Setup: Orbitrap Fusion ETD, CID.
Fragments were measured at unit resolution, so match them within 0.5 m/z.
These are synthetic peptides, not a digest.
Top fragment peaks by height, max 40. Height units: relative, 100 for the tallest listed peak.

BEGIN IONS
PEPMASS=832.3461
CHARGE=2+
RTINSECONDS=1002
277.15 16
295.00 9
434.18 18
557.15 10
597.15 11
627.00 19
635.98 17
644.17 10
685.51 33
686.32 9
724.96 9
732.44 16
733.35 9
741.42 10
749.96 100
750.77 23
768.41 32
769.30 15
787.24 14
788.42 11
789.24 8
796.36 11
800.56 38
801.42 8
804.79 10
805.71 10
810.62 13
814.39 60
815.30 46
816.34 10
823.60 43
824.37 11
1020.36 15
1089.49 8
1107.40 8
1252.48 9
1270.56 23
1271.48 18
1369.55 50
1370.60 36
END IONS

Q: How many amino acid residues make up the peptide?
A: The peptide has 13 residues.

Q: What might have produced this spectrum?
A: TNIHEHC[Carbamidomethyl]QSYVEM[Oxidation] (99%)

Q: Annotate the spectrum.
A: {"y2-H2O": 277.15, "y2": 295.00, "y4": 557.15, "b10++": 635.98, "y5": 644.17, "b11++": 685.51, "y11++": 724.96, "b6": 732.44, "b6 isotope": 733.35, "b12++": 749.96, "precursor-H2O++": 823.60, "b8": 1020.36, "b9-H2O": 1089.49, "b9": 1107.40, "b10-H2O": 1252.48, "b10": 1270.56, "b10 isotope": 1271.48, "b11": 1369.55, "b11 isotope": 1370.60}